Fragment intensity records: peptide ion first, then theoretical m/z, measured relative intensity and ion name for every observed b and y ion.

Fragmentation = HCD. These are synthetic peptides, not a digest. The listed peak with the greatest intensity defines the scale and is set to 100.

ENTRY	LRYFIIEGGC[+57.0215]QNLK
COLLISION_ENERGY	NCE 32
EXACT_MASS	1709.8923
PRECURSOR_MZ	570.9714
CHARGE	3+
peak_mz & Relative & Annotation \\
147.113 & 12.7 & y1+ \\
217.132 & 0.6 & b3++ \\
260.197 & 5.0 & y2+ \\
270.192 & 3.8 & b2+ \\
290.666 & 1.4 & b4++ \\
331.668 & 5.1 & y5++ \\
347.208 & 1.4 & b5++ \\
360.179 & 2.0 & y6++ \\
374.240 & 10.4 & y3+ \\
388.690 & 1.3 & y7++ \\
433.256 & 3.2 & b3+ \\
453.211 & 1.5 & y8++ \\
502.298 & 10.3 & y4+ \\
509.753 & 0.9 & y9++ \\
580.324 & 42.6 & b4+ \\
605.308 & 0.4 & b10++ \\
662.329 & 8.5 & y5+ \\
669.337 & 0.5 & b11++ \\
693.408 & 100.0 & b5+ \\
719.350 & 14.3 & y6+ \\
721.361 & 1.4 & y12++ \\
776.372 & 51.9 & y7+ \\
806.492 & 27.1 & b6+ \\
905.415 & 31.7 & y8+ \\
935.535 & 7.1 & b7+ \\
992.556 & 0.9 & b8+ \\
1018.499 & 5.2 & y9+ \\
1049.578 & 0.9 & b9+ \\

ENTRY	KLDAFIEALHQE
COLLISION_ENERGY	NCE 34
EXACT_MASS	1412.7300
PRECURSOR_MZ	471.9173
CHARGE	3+
peak_mz & Relative & Annotation \\
148.060 & 16.6 & y1+ \\
242.186 & 4.1 & b2+ \\
263.635 & 1.1 & y4++ \\
276.119 & 15.4 & y2+ \\
299.153 & 3.1 & y5++ \\
357.213 & 12.5 & b3+ \\
409.226 & 0.6 & b7++ \\
413.178 & 62.8 & y3+ \\
420.217 & 1.4 & y7++ \\
428.250 & 28.5 & b4+ \\
526.262 & 22.0 & y4+ \\
569.816 & 0.4 & b10++ \\
575.319 & 100.0 & b5+ \\
597.299 & 39.2 & y5+ \\
688.403 & 24.1 & b6+ \\
726.342 & 37.4 & y6+ \\
817.445 & 5.9 & b7+ \\
839.426 & 3.0 & y7+ \\
888.483 & 1.1 & b8+ \\

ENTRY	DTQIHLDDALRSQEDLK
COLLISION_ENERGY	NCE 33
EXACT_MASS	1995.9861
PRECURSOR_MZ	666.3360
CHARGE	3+
peak_mz & Relative & Annotation \\
147.113 & 50.5 & y1+ \\
217.082 & 16.4 & b2+ \\
260.197 & 100.0 & y2+ \\
345.140 & 39.2 & b3+ \\
375.224 & 6.1 & y3+ \\
458.225 & 10.3 & b4+ \\
504.266 & 1.3 & y4+ \\
530.293 & 21.2 & y9++ \\
587.807 & 11.5 & y10++ \\
595.283 & 17.2 & b5+ \\
639.826 & 3.9 & b11++ \\
645.320 & 12.4 & y11++ \\
683.341 & 3.4 & b12++ \\
701.862 & 38.2 & y12++ \\
708.367 & 9.1 & b6+ \\
719.357 & 5.1 & y6+ \\
747.371 & 5.4 & b13++ \\
770.392 & 91.7 & y13++ \\
811.892 & 11.7 & b14++ \\
823.394 & 6.3 & b7+ \\
826.934 & 31.1 & y14++ \\
869.406 & 61.8 & b15++ \\
875.458 & 1.7 & y7+ \\
890.963 & 8.1 & y15++ \\
925.948 & 5.8 & b16++ \\
938.421 & 7.6 & b8+ \\
988.542 & 1.4 & y8+ \\
1009.458 & 3.6 & b9+ \\
1059.579 & 5.8 & y9+ \\
1122.543 & 1.2 & b10+ \\
1174.606 & 3.8 & y10+ \\
1289.633 & 9.9 & y11+ \\
1402.717 & 7.3 & y12+ \\

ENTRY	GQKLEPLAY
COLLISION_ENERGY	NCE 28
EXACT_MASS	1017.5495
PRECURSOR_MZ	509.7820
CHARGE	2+
peak_mz & Relative & Annotation \\
182.081 & 100.0 & y1+ \\
186.087 & 8.3 & b2+ \\
253.118 & 56.5 & y2+ \\
278.658 & 0.8 & b5++ \\
314.182 & 3.7 & b3+ \\
327.184 & 15.0 & b6++ \\
366.202 & 2.3 & y3+ \\
383.727 & 7.8 & b7++ \\
419.245 & 14.4 & b8++ \\
427.266 & 9.2 & b4+ \\
463.255 & 26.8 & y4+ \\
481.271 & 0.8 & y8++ \\
556.309 & 34.4 & b5+ \\
592.298 & 2.2 & y5+ \\
653.362 & 9.7 & b6+ \\
766.446 & 62.7 & b7+ \\
833.477 & 14.5 & y7+ \\
837.483 & 63.5 & b8+ \\

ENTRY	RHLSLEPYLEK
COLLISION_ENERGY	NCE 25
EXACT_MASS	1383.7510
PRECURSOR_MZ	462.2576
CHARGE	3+
peak_mz & Relative & Annotation \\
147.113 & 5.5 & y1+ \\
147.587 & 1.7 & b2++ \\
195.123 & 0.3 & y3++ \\
204.129 & 5.9 & b3++ \\
247.645 & 28.1 & b4++ \\
276.155 & 6.7 & y2+ \\
276.655 & 0.4 & y4++ \\
294.167 & 17.7 & b2+ \\
304.187 & 14.1 & b5++ \\
325.181 & 49.2 & y5++ \\
368.709 & 61.5 & b6++ \\
389.239 & 10.5 & y3+ \\
389.703 & 0.4 & y6++ \\
407.251 & 11.9 & b3+ \\
417.235 & 6.2 & b7++ \\
446.245 & 0.9 & y7++ \\
489.761 & 1.2 & y8++ \\
494.283 & 29.7 & b4+ \\
498.767 & 2.7 & b8++ \\
546.303 & 1.0 & y9++ \\
552.303 & 9.4 & y4+ \\
555.309 & 1.2 & b9++ \\
607.367 & 28.2 & b5+ \\
619.830 & 1.2 & b10++ \\
649.356 & 100.0 & y5+ \\
736.410 & 23.9 & b6+ \\
778.398 & 13.7 & y6+ \\
891.482 & 9.4 & y7+ \\
978.514 & 5.2 & y8+ \\
996.526 & 1.9 & b8+ \\
1091.598 & 0.4 & y9+ \\
1109.610 & 0.3 & b9+ \\

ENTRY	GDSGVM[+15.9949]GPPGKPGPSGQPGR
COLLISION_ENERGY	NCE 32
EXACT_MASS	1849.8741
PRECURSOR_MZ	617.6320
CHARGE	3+
peak_mz & Relative & Annotation \\
173.056 & 4.4 & b2+ \\
175.119 & 1.8 & y1+ \\
232.140 & 0.4 & y2+ \\
260.088 & 4.8 & b3+ \\
301.156 & 1.0 & y6++ \\
317.109 & 10.3 & b4+ \\
329.193 & 9.4 & y3+ \\
349.683 & 9.1 & y7++ \\
378.193 & 1.7 & y8++ \\
416.178 & 13.3 & b5+ \\
426.720 & 24.4 & y9++ \\
457.252 & 0.8 & y4+ \\
490.767 & 3.7 & y10++ \\
514.273 & 4.5 & y5+ \\
519.278 & 4.1 & y11++ \\
563.213 & 5.2 & b6+ \\
567.804 & 24.1 & y12++ \\
601.305 & 3.4 & y6+ \\
616.331 & 100.0 & y13++ \\
620.234 & 2.6 & b7+ \\
644.841 & 91.5 & y14++ \\
698.358 & 7.7 & y7+ \\
717.287 & 0.7 & b8+ \\
718.359 & 70.2 & y15++ \\
755.379 & 9.4 & y8+ \\
767.893 & 3.4 & y16++ \\
796.404 & 4.4 & y17++ \\
839.920 & 2.8 & y18++ \\
852.432 & 82.0 & y9+ \\
871.361 & 0.8 & b10+ \\
980.527 & 1.4 & y10+ \\
999.456 & 0.6 & b11+ \\
1037.549 & 3.4 & y11+ \\
1134.601 & 8.5 & y12+ \\
1231.654 & 0.7 & y13+ \\
1288.676 & 0.5 & y14+ \\

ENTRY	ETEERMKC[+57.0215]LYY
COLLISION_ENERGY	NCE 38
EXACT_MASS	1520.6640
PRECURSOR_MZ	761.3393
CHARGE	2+
peak_mz & Relative & Annotation \\
182.081 & 45.1 & y1+ \\
231.098 & 29.6 & b2+ \\
345.145 & 58.4 & y2+ \\
532.729 & 56.5 & b8++ \\
589.271 & 18.3 & b9++ \\
645.284 & 58.4 & b5+ \\
646.294 & 13.2 & y9++ \\
776.324 & 31.9 & b6+ \\
904.419 & 100.0 & b7+ \\
1033.496 & 10.8 & y7+ \\
1064.450 & 27.6 & b8+ \\
1177.534 & 20.3 & b9+ \\

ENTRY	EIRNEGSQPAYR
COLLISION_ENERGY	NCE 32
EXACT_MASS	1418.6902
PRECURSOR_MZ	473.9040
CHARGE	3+
peak_mz & Relative & Annotation \\
175.119 & 11.0 & y1+ \\
243.134 & 0.6 & b2+ \\
253.640 & 18.4 & y4++ \\
338.182 & 6.6 & y2+ \\
350.175 & 1.4 & b6++ \\
393.691 & 1.1 & b7++ \\
399.235 & 1.2 & b3+ \\
409.219 & 13.7 & y3+ \\
506.272 & 100.0 & y4+ \\
513.278 & 2.4 & b4+ \\
589.289 & 4.0 & y10++ \\
634.331 & 3.8 & y5+ \\
642.321 & 4.3 & b5+ \\
645.831 & 1.8 & y11++ \\
699.342 & 9.5 & b6+ \\
721.363 & 2.2 & y6+ \\
778.384 & 1.0 & y7+ \\
786.374 & 10.1 & b7+ \\
914.433 & 4.8 & b8+ \\

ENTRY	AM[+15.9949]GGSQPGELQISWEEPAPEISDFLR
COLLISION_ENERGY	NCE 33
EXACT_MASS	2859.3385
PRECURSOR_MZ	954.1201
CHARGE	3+
peak_mz & Relative & Annotation \\
175.119 & 22.5 & y1+ \\
219.080 & 4.2 & b2+ \\
288.203 & 3.1 & y2+ \\
435.271 & 14.5 & y3+ \\
488.759 & 29.5 & y8++ \\
548.213 & 15.7 & b6+ \\
637.325 & 18.3 & y11++ \\
637.330 & 18.3 & y5+ \\
750.414 & 17.4 & y6+ \\
831.330 & 4.9 & b9+ \\
879.457 & 7.1 & y7+ \\
944.414 & 5.7 & b10+ \\
976.510 & 47.0 & y8+ \\
1072.473 & 5.7 & b11+ \\
1144.600 & 100.0 & y10+ \\
1273.642 & 21.4 & y11+ \\
1402.685 & 6.3 & y12+ \\